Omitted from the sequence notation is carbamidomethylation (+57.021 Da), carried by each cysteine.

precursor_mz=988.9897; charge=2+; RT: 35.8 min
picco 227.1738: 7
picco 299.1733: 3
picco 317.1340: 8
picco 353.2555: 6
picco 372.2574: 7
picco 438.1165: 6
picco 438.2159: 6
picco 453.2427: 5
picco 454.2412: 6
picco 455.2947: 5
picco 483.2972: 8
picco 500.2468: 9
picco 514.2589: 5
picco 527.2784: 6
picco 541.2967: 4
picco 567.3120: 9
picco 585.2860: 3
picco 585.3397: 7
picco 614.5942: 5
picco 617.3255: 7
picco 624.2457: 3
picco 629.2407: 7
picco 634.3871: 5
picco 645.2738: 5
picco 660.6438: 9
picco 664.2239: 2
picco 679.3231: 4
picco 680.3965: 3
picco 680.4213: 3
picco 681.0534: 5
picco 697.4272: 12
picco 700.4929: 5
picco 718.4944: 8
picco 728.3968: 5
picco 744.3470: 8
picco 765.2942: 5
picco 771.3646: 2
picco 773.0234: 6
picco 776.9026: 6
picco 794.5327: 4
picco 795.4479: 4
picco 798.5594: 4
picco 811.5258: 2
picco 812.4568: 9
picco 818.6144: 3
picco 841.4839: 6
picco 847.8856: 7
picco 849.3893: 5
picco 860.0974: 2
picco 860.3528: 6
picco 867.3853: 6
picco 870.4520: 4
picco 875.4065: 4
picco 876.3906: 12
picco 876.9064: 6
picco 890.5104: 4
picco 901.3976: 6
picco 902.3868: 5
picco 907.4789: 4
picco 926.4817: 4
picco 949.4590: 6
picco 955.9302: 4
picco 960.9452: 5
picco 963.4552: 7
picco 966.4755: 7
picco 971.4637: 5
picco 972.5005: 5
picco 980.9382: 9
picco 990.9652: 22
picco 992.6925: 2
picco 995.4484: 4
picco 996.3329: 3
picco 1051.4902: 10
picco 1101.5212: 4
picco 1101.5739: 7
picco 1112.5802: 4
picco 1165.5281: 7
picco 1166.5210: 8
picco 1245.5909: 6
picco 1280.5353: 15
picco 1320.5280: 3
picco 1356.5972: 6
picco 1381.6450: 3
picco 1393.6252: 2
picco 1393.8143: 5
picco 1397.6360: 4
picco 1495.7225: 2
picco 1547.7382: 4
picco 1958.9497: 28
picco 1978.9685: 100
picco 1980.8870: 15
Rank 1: LIGQATLDGGGFDDGQSGLR
Probability: 90%
Modifications: none
Molecular formula: C83H133N25O31
Cleavages seen: 8 of 19
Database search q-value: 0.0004
Source protein: Translocation and assembly module TamB C-terminal domain-containing protein (CCNA_01676, A0A0H3C8I6)
Location: 995-1014
Precursor neutral mass: 1975.965 Da
Peak labels: 227.17 b2, 455.29 a5, 483.30 b5, 567.31 b6-NH3, 617.33 y6, 680.40 b7-NH3, 697.43 b7, 812.46 b8, 867.39 y18-NH3++, 926.48 b10, 966.48 b11-NH3, 1051.49 y10, 1112.58 b12-H2O, 1165.53 y12, 1245.59 b13, 1280.54 y13, 1393.63 y14, 1547.74 y16-H2O

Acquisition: The material is from Caulobacter vibrioides NA1000. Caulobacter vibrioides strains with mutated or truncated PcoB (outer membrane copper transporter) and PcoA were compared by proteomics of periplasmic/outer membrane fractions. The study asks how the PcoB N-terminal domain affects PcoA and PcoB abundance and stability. The digest was prepared with trypsin. Spectrometer: timsTOF Pro.